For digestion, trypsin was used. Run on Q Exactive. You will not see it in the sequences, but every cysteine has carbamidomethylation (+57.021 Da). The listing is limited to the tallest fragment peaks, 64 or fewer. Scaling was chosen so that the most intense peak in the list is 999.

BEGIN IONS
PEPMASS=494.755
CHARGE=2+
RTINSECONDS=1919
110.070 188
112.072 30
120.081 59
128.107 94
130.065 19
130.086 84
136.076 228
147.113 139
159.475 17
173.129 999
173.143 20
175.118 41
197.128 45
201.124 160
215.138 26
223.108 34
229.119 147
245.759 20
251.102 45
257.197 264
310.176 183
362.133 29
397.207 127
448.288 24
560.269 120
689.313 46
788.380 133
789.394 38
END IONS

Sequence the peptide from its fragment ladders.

The precursor at m/z 494.755 with charge 2+ has a neutral mass of 987.495 Da.

We read the y series from the C-terminus, starting from water plus a proton (19.018):
y1 147.113: +128.095 = K
y2 310.176: +163.063 = Y
y3 397.207: +87.031 = S
y4 560.269: +163.062 = Y
y5 689.313: +129.044 = E
y6 788.380: +99.067 = V
Gap between the last y ion and the whole peptide (MH+): 200.12 = a gap that fits L/I + S, or T + V (order open)

These singly charged ions give only part of the sequence: [200.12 Da]VEYSYK.

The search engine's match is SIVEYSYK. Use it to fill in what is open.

200.12 Da is SI, whose residues add up to 200.116.
The peptide's calculated mass is 987.491 Da.

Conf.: 0.99
What each peak is:
y1-17	130.086
immonium Y	136.076
y1	147.113
a2	173.129
b2	201.124
int(YS-28)	223.108
int(VE)	229.119
int(YS)	251.102
y2	310.176
y3	397.207
y4	560.269
y5	689.313
y6	788.380